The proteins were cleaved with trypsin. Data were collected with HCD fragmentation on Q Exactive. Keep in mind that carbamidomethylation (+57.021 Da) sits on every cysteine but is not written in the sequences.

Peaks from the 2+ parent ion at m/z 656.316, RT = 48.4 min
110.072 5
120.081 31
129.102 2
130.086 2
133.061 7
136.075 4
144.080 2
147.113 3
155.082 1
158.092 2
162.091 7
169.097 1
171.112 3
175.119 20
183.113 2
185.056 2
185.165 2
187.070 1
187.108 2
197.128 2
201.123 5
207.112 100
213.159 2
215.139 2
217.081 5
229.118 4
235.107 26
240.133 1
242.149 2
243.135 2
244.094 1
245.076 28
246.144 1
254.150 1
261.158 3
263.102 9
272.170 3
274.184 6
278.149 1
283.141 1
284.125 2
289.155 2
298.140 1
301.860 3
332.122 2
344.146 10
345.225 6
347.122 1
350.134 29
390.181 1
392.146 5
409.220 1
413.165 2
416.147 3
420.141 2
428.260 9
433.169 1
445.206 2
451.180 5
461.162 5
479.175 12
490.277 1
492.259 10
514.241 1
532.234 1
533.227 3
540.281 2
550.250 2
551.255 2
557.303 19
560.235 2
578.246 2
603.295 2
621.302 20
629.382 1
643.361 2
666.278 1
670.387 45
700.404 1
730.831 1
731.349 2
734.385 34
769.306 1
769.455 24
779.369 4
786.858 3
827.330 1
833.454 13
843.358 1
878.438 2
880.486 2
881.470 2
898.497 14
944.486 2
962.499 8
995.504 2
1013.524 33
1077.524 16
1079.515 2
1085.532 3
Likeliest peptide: SFDEVLEM[Oxidation]AVR (confident)
Mods: oxidation on M8
Chemical formula: C56H90N14O20S
Monoisotopic mass: 1310.6177 Da
Matched intensity: 82%
Observed mass: 1310.617 Da
Order not fixed by the main ion series: S1-F2
Peak labels: immonium F 120.081; y1-NH3 158.092; internal-AV 171.112; y1 175.119; internal-VL-CO 185.165; internal-EV-CO 201.123; a2 207.112; internal-VL 213.159; internal-LE-CO 215.139; internal-DE-CO 217.081; internal-EV 229.118; b2 235.107; internal-LE 243.135; internal-DE 245.076; internal-FD 263.102; y2 274.184; b3-H2O 332.122; internal-DEV 344.146; y3 345.225; b3 350.134; internal-FDE 392.146; y4-CH4SO 428.260; a4 451.180; b4-H2O 461.162; b4 479.175; y4 492.259; a5 550.250; y5-CH4SO 557.303; b5-H2O 560.235; b5 578.246; y5-H2O 603.295; y5 621.302; y6-CH4SO 670.387; y6 734.385; y7-CH4SO 769.455; y7 833.454; y8-CH4SO 898.497; y8-H2O 944.486; y8 962.499; y9-CH4SO 1013.524; y9 1077.524